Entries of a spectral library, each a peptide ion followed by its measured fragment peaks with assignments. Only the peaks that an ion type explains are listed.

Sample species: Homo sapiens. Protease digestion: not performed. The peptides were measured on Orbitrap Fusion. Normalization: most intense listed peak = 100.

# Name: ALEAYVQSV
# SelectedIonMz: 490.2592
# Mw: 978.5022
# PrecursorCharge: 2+
205.118 100 "y2+"
86.096 92 "L/I immonium"
157.133 85 "a2+"
185.128 75 "b2+"
548.273 72 "b5+"
647.341 72 "b6+"
775.399 62 "b7+"
862.431 59 "b8+"
118.086 52 "y1+"
314.171 47 "b3+"
136.076 43 "Y immonium"
432.246 36 "y4+"
385.208 35 "b4+"
333.177 31 "y3+"
777.377 30 "y7-H2O+"
795.388 27 "y7+"
520.277 26 "a5+"
844.419 26 "b8-H2O+"
101.071 22 "Q immonium"
364.150 20 "internal EAY"
979.510 20 "precursor+"
228.134 19 "internal VQ"
315.167 18 "y3-H2O+"
201.087 18 "internal EA"
235.108 14 "internal AY"
243.134 11 "internal LE"
414.235 11 "y4-H2O+"
102.055 10 "E immonium"
207.113 9 "internal AY-CO"
187.107 9 "y2-H2O+"
595.309 9 "y5+"
666.348 8 "y6+"
346.140 8 "internal EAY-H2O"
463.219 7 "internal EAYV"
216.098 6 "internal QS"
619.345 6 "a6+"
577.299 6 "y5-H2O+"
316.150 5 "y3-NH3+"
198.088 5 "internal QS-H2O"
END
Est. probability: 99%

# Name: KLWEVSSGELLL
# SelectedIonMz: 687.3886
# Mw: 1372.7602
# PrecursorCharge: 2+
1373.768 100 "precursor+"
1129.589 82 "b10+"
1242.677 63 "b11+"
1016.505 41 "b9+"
656.377 16 "b5+"
245.186 11 "y2+"
1214.678 8 "a11+"
718.398 6 "y7+"
1111.573 4 "b10-H2O+"
887.463 4 "b8+"
743.408 3 "b6+"
132.102 3 "y1+"
557.308 3 "b4+"
316.129 3 "internal WE"
678.383 3 "precursor-H2O++"
1101.591 3 "a10+"
817.462 2 "y8+"
187.071 2 "internal GE"
159.091 2 "W immonium"
361.135 2 "internal SSGE"
274.103 2 "internal SGE"
102.055 2 "E immonium"
358.272 2 "y3+"
628.382 1 "a5+"
428.265 1 "b3+"
227.176 1 "y2-H2O+"
508.759 1 "b9++"
300.172 1 "internal LW"
END
Est. probability: 99%